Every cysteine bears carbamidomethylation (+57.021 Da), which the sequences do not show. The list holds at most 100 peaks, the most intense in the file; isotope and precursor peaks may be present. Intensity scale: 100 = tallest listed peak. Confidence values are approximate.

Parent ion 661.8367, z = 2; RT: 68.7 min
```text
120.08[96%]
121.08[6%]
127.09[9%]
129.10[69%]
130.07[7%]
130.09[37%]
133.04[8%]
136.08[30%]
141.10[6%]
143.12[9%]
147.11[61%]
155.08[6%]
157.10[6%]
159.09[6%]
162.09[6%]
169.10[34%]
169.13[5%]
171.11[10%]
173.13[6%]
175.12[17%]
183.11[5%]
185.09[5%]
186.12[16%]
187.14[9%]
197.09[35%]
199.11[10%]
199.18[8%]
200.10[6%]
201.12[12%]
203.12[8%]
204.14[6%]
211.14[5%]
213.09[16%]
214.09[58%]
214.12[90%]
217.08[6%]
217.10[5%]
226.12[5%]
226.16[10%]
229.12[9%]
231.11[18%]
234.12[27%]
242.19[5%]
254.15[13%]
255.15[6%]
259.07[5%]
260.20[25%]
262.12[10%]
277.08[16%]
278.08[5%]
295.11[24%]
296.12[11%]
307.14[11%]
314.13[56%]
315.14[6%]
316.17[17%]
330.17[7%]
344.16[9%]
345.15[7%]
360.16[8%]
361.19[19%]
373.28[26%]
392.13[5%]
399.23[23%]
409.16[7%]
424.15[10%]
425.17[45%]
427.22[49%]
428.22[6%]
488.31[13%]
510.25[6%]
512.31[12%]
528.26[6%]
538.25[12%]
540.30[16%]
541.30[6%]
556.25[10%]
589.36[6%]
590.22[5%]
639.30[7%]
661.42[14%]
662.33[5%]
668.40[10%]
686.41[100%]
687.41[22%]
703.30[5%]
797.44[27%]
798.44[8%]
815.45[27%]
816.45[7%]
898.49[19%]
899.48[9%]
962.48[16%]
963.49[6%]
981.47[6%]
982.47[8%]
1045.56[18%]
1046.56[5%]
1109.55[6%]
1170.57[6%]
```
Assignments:
mz,ion
147.11,y1
260.20,y2
373.28,y3
488.31,y4
589.36,y5
686.41,y6
815.45,y7
962.48,y8
1109.55,y9
214.12,b2
361.19,b3
129.10,y1-H2O
130.09,y1-NH3
242.19,y2-H2O
668.40,y6-H2O
797.44,y7-H2O
399.23,y7-H2O²⁺
898.49,y8-CH4SO
1045.56,y9-CH4SO
197.09,b2-NH3
344.16,b3-NH3
186.12,a2
171.11,internal-PT-CO
199.11,internal-PT
201.12,internal-DL-CO
229.12,internal-DL
234.12,internal-NF-CO
259.07,internal-M[+15.9949]E-H2O
262.12,internal-NF
277.08,internal-M[+15.9949]E
295.11,internal-FM[+15.9949]
296.12,internal-PTD-H2O
314.13,internal-PTD
330.17,internal-TDL
409.16,internal-NFM[+15.9949]
424.15,internal-FM[+15.9949]E
427.22,internal-PTDL
540.30,internal-PTDLL
120.08,imm. F
121.08,imm. F M+1
278.08,internal-M[+15.9949]E M+1
315.14,internal-PTD M+1
428.22,internal-PTDL M+1
687.41,y6 M+1
798.44,y7-H2O M+1
816.45,y7 M+1
963.49,y8 M+1
1046.56,y9-CH4SO M+1
Ranking:
#1 VNFM[+15.9949]EPTDLLK, probability 0.99
Modifications: oxidation on M4 | Elemental formula: C59H95N13O19S | Calculated monoisotopic mass: 1321.6588 Da | Mass error: +0.0 ppm | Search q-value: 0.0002 | Organism: Treponema denticola

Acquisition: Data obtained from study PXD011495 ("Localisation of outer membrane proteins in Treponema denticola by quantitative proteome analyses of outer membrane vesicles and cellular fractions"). Sampled organism(s): Treponema denticola ATCC 35405. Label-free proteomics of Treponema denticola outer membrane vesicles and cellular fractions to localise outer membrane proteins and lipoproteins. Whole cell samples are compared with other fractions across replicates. Recorded for this sample: strain: ATCC 35405. For digestion, trypsin was used. Instrument of acquisition: Q Exactive.